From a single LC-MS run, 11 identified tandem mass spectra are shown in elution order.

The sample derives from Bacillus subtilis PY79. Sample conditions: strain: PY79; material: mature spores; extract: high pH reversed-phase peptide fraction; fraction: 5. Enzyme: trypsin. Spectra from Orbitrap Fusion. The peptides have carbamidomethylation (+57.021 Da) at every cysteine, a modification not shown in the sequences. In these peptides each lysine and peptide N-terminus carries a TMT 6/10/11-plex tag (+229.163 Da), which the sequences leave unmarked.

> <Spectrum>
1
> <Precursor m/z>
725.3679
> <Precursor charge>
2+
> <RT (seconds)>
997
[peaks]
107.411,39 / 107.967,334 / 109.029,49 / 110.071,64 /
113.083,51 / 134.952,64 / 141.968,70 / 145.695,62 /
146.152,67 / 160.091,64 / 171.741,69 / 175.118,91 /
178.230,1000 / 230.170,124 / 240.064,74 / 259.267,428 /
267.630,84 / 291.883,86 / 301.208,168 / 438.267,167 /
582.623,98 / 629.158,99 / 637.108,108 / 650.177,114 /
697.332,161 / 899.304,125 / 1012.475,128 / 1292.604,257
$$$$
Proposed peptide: AHVTDYSNASR
P(correct): 99%
Competing matches: none
Bond coverage: 5 of 10
Species: Bacillus subtilis
Peaks accounted for: y1+ (175.118) | y5++ (267.630) | y6+ (697.332) | y9+ (1012.475) | b1+ (301.208) | b2+ (438.267) | immonium H (110.071) | whole tag (230.170)

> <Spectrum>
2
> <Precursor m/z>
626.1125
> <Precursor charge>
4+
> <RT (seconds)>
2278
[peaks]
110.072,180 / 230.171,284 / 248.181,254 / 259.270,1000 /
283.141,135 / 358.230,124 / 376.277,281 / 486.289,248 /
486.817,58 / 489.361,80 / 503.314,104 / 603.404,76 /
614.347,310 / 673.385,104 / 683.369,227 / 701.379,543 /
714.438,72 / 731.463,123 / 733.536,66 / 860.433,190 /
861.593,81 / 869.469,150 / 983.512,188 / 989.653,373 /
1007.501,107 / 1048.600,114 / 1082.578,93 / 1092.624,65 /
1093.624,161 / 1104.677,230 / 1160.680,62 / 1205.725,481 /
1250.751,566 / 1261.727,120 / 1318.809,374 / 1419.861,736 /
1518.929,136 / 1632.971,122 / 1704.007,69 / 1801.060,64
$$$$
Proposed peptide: QQQSPANVTLTDQQKK
P(correct): 99%
Competing matches: none
Bond coverage: 15 of 15
Species: Bacillus subtilis
Peaks accounted for: y1+ (376.277) | y2+ (733.536) | y3+ (861.593) | y4+ (989.653) | y5+ (1104.677) | y6+ (1205.725) | y7+ (1318.809) | y8+ (1419.861) | y9+ (1518.929) | y10+ (1632.971) | y11+ (1704.007) | y12+ (1801.060) | b1+ (358.230) | b2+ (486.289) | b3+ (614.347) | b4+ (701.379) | b6+ (869.469) | b7+ (983.512) | b8+ (1082.578) | y4-NH3++ (486.817) | b4-H2O+ (683.369) | a4+ (673.385) | int(PAN) (283.141) | whole tag (230.171)

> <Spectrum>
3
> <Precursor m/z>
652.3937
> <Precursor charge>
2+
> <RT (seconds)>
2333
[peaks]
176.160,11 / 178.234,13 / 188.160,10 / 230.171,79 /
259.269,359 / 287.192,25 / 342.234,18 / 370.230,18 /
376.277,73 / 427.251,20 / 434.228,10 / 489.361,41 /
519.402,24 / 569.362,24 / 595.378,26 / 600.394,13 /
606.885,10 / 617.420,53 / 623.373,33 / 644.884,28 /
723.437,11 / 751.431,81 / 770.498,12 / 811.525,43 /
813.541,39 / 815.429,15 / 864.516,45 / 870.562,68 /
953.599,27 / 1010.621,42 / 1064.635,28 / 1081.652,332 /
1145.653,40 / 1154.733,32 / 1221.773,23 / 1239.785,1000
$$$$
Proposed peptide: GM(ox)GPVQIK
P(correct): 90%
Competing matches: none
Bond coverage: 6 of 7
Species: Bacillus subtilis
Peaks accounted for: y1+ (376.277) | y2+ (489.361) | y3+ (617.420) | y5+ (813.541) | y6+ (870.562) | b1+ (287.192) | b2+ (434.228) | b6+ (815.429) | y3-NH3+ (600.394) | y7-CH4SO+ (953.599) | b2-CH4SO+ (370.230) | b3-CH4SO+ (427.251) | b5-CH4SO+ (623.373) | b6-CH4SO+ (751.431) | b7-CH4SO+ (864.516) | whole tag (230.171)

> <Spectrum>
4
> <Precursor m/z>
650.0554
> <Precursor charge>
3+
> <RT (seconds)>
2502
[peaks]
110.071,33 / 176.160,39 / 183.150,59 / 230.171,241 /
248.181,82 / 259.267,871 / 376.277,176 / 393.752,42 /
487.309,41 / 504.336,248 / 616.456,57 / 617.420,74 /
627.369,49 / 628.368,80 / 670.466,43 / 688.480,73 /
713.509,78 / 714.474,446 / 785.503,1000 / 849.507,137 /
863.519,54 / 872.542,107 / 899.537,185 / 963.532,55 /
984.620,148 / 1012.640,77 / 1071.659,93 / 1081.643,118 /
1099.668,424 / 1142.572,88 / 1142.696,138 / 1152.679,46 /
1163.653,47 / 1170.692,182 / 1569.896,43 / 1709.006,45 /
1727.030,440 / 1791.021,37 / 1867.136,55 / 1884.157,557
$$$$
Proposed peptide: M(ox)KDNISAPIQK
P(correct): 99%
Competing matches: none
Bond coverage: 8 of 10
Species: Bacillus subtilis
Peaks accounted for: y1+ (376.277) | y2+ (504.336) | y3+ (617.420) | y4+ (714.474) | y5+ (785.503) | y6+ (872.542) | y8+ (1099.668) | b4+ (963.532) | b6+ (1163.653) | y2-NH3+ (487.309) | b2-CH4SO+ (670.466) | b4-CH4SO+ (899.537) | b7-CH4SO+ (1170.692) | whole tag (230.171)

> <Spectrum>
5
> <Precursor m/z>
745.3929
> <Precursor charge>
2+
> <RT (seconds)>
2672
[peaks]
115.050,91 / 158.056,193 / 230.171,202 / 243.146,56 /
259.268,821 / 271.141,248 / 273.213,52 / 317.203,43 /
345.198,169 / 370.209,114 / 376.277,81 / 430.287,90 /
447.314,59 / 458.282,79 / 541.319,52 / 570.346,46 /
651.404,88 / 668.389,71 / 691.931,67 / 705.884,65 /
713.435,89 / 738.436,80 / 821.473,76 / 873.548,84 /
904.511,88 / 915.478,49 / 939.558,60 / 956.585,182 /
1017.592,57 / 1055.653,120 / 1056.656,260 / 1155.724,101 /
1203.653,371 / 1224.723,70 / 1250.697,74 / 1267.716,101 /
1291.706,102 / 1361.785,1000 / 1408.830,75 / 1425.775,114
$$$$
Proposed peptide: DLM(ox)M(ox)SGFAK
P(correct): 90%
Competing matches: none
Bond coverage: 6 of 8
Species: Bacillus subtilis
Peaks accounted for: y1+ (376.277) | y2+ (447.314) | y4+ (651.404) | y5+ (738.436) | b1+ (345.198) | b2+ (458.282) | y6-CH4SO+ (821.473) | b3-CH4SO+ (541.319) | a1+ (317.203) | a2+ (430.287) | whole tag (230.171)

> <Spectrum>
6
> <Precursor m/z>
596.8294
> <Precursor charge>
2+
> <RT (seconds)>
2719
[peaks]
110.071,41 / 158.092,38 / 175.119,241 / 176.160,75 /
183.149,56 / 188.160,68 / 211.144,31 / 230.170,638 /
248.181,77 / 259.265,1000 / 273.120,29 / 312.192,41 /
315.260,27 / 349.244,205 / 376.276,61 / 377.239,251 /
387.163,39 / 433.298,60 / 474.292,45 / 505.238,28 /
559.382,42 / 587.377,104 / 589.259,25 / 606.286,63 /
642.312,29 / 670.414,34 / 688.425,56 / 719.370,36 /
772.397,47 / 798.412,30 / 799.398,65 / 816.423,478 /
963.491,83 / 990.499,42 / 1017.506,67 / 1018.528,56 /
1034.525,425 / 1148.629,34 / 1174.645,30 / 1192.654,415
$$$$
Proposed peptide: FPITTNDR
P(correct): 99%
Competing matches: none
Bond coverage: 5 of 7
Species: Bacillus subtilis
Peaks accounted for: y1+ (175.119) | y4+ (505.238) | y5+ (606.286) | y6+ (719.370) | y7+ (816.423) | b1+ (377.239) | b2+ (474.292) | b3+ (587.377) | b4+ (688.425) | y1-NH3+ (158.092) | y2-NH3+ (273.120) | y3-NH3+ (387.163) | y5-NH3+ (589.259) | y7-H2O+ (798.412) | y7-NH3+ (799.398) | b4-H2O+ (670.414) | a1+ (349.244) | a3+ (559.382) | p+ (1192.654) | int(PIT) (312.192) | int(PITTND) (642.312) | whole tag (230.170)

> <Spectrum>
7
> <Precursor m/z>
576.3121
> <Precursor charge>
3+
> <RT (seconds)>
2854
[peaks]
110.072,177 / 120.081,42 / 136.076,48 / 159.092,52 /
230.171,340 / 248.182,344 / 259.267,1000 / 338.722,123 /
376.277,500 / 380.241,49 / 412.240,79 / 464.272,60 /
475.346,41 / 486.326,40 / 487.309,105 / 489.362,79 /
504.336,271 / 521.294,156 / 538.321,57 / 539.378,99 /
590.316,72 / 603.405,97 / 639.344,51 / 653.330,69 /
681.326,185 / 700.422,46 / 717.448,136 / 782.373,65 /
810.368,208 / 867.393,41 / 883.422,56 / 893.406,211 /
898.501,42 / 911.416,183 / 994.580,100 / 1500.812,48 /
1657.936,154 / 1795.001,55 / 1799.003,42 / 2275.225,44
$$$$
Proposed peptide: SFGCETVNVQK
P(correct): 99%
Competing matches: none
Bond coverage: 9 of 10
Species: Bacillus subtilis
Peaks accounted for: y1+ (376.277) | y2+ (504.336) | y3+ (603.405) | y4+ (717.448) | b2+ (464.272) | b3+ (521.294) | b4+ (681.326) | b5+ (810.368) | b6+ (911.416) | y2-H2O+ (486.326) | y2-NH3+ (487.309) | y4-NH3+ (700.422) | b6-H2O+ (893.406) | a4+ (653.330) | a5+ (782.373) | a6+ (883.422) | immonium F (120.081) | whole tag (230.171)

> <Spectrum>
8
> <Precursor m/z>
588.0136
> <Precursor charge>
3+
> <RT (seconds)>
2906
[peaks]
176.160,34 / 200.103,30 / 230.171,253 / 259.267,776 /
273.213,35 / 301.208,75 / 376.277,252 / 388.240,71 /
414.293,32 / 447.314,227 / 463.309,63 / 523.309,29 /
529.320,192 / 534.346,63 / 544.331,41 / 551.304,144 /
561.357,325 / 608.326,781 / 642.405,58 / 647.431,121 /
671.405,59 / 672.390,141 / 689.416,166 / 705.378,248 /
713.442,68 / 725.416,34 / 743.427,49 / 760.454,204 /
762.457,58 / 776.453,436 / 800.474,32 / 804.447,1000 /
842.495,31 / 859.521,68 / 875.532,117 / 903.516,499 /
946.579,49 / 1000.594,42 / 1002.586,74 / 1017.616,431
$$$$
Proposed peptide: SAYGPVVVAQNAK
P(correct): 99%
Competing matches: none
Bond coverage: 11 of 12
Species: Bacillus subtilis
Peaks accounted for: y1+ (376.277) | y2+ (447.314) | y3+ (561.357) | y4+ (689.416) | y5+ (760.454) | y6+ (859.521) | b2+ (388.240) | b3+ (551.304) | b4+ (608.326) | b5+ (705.378) | b6+ (804.447) | b7+ (903.516) | b8+ (1002.586) | y3-NH3+ (544.331) | y4-H2O+ (671.405) | y4-NH3+ (672.390) | y5-NH3+ (743.427) | y6-NH3+ (842.495) | a3+ (523.309) | a6+ (776.453) | int(AQ) (200.103) | whole tag (230.171)

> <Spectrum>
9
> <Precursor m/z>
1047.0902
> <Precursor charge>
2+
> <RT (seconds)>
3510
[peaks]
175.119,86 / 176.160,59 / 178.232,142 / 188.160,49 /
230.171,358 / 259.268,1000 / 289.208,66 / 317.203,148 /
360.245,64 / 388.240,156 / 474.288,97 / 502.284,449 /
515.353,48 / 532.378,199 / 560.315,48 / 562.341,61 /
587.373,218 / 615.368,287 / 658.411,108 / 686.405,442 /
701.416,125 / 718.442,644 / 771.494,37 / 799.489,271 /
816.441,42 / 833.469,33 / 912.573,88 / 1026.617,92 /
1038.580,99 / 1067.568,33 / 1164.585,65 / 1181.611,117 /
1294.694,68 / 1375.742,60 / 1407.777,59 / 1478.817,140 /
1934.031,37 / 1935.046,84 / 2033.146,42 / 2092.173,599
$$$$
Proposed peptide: SANIALINYADGEKR
P(correct): 99%
Competing matches: none
Bond coverage: 12 of 14
Species: Bacillus subtilis
Peaks accounted for: y1+ (175.119) | y2+ (532.378) | y4+ (718.442) | y5+ (833.469) | y7+ (1067.568) | y8+ (1181.611) | y9+ (1294.694) | y10+ (1407.777) | y11+ (1478.817) | b1+ (317.203) | b2+ (388.240) | b3+ (502.284) | b4+ (615.368) | b5+ (686.405) | b6+ (799.489) | b7+ (912.573) | b8+ (1026.617) | b11+ (1375.742) | y2-NH3+ (515.353) | y4-NH3+ (701.416) | y5-NH3+ (816.441) | y8-NH3+ (1164.585) | a1+ (289.208) | a2+ (360.245) | a3+ (474.288) | a4+ (587.373) | a5+ (658.411) | a6+ (771.494) | p-NH3++ (1038.580) | whole tag (230.171)

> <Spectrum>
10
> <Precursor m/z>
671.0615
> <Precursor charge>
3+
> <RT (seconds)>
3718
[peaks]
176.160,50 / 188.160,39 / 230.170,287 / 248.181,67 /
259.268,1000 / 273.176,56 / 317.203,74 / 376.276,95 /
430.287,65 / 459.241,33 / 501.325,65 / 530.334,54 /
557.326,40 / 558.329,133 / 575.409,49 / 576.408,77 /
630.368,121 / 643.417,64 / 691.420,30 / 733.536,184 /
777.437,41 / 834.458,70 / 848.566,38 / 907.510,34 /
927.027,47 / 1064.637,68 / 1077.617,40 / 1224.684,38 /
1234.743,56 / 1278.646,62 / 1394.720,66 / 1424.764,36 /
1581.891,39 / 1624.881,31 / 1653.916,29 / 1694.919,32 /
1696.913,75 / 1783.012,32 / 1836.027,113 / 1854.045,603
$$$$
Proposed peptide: SLAEFGLSEDKK
P(correct): 99%
Competing matches: none
Bond coverage: 10 of 11
Species: Bacillus subtilis
Peaks accounted for: y1+ (376.276) | y2+ (733.536) | y3+ (848.566) | y5+ (1064.637) | y7+ (1234.743) | y10+ (1581.891) | b1+ (317.203) | b2+ (430.287) | b3+ (501.325) | b4+ (630.368) | b5+ (777.437) | b6+ (834.458) | b10+ (1278.646) | whole tag (230.170)

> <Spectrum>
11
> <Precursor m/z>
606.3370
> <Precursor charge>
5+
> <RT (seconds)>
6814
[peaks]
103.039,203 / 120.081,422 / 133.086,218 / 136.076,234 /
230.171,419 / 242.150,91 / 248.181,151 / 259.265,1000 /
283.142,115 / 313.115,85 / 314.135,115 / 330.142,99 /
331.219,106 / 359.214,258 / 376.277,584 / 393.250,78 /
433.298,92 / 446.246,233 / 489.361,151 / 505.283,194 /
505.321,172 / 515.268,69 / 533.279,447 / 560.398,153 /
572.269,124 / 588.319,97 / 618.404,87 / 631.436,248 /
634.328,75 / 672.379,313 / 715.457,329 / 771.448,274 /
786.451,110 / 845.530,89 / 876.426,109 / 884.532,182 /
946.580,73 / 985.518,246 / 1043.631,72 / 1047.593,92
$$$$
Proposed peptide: ALEEVIYFASYVVTDPANTPLEK
P(correct): 90%
Competing matches: none
Bond coverage: 8 of 22
Species: Bacillus subtilis
Peaks accounted for: y1+ (376.277) | y2+ (505.321) | y3+ (618.404) | y4+ (715.457) | b4+ (672.379) | b5+ (771.448) | b6+ (884.532) | b7+ (1047.593) | int(PAN) (283.142) | int(TDP) (314.135) | immonium F (120.081) | immonium Y (136.076) | whole tag (230.171)